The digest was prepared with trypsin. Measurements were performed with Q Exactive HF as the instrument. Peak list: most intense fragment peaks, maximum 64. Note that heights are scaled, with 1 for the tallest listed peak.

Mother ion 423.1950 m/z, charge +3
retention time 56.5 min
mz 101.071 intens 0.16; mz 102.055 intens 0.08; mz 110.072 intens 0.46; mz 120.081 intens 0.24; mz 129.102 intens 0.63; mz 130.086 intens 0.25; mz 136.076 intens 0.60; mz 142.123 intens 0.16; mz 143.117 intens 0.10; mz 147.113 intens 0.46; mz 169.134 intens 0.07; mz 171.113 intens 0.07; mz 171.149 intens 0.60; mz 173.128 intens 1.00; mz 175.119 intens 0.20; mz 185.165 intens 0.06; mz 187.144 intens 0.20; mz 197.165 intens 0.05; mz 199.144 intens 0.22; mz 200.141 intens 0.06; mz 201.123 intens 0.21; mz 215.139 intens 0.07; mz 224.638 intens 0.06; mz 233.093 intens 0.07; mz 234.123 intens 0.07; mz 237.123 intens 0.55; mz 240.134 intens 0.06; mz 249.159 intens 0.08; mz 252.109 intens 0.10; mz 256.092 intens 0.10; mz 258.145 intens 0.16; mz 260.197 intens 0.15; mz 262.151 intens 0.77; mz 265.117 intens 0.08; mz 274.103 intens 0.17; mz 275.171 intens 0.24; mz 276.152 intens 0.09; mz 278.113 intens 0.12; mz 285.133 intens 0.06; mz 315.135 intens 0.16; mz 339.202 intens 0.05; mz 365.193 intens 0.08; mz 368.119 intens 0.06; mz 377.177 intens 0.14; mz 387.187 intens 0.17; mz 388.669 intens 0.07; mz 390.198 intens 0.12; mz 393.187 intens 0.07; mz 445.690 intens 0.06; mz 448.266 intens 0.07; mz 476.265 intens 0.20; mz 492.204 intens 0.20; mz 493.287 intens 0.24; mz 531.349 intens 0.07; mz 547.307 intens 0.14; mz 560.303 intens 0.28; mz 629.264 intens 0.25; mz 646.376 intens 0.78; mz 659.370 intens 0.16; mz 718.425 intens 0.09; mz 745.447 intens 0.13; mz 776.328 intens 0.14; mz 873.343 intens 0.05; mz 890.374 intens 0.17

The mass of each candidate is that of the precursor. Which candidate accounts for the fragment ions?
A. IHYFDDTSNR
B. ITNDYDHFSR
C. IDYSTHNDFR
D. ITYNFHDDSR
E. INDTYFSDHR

D, that is, ITYNFHDDSR.

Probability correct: 0.99
Labelled peaks:
175.119,y1
262.151,y2
377.177,y3
492.204,y4
629.264,y5
315.135,y5^2
776.328,y6
388.669,y6^2
890.374,y7
445.690,y7^2
215.139,b2
873.343,y7-17
187.144,a2
368.119,HDD internal
110.072,immonium H
120.081,immonium F
136.076,immonium Y
Probably mixed in: KINHLVGLDGAK, 3+, precursor 422.25. Ions: y1 147.113, y3 275.171, y4 390.198, b4 493.287, y6 560.303, y7 659.370